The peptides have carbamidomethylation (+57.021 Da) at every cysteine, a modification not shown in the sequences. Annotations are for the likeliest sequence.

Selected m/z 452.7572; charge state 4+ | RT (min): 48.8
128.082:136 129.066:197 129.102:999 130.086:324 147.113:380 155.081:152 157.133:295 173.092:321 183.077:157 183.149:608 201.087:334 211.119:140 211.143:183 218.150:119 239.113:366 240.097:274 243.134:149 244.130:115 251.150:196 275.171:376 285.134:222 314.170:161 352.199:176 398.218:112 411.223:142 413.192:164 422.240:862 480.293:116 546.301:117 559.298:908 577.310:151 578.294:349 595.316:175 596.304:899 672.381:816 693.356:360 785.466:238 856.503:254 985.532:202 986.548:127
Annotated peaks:
147.113: y1 +K
218.150: y2 +A
275.171: y3 +G
422.240: y4 +F
559.298: y5 +H
672.381: y6 +L
785.466: y7 +I
856.503: y8 +A
129.102: y1-H2O
130.086: y1-NH3
239.113: b2-H2O
240.097: b2-NH3
352.199: b3-H2O
480.293: b4-H2O
595.316: b5-H2O
596.304: b5-NH3
693.356: b6-NH3
129.066: int(GA)
173.092: int(EA-CO)
183.077: int(EA-H2O)
183.149: int(PI-CO)
201.087: int(EA)
211.143: int(PI)
243.134: int(IE)
244.130: int(KD)
251.150: int(LH)
285.134: int(HF)
314.170: int(IEA)
398.218: int(LHF)
411.223: int(PIEA)
413.192: int(HFGA)
Possible identities:
- QQLKDPIEAILHFGAK - 99%
Modifications: none
Molecular formula: C83H134N22O23
Matched intensity: 87%
Cleavages seen: 8 of 15
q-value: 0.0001
Observed mass: 1807.000 Da

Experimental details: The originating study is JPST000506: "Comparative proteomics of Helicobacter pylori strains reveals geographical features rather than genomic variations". Sample details: organism: Helicobacter pylori. The peptides come from proteins digested with trypsin.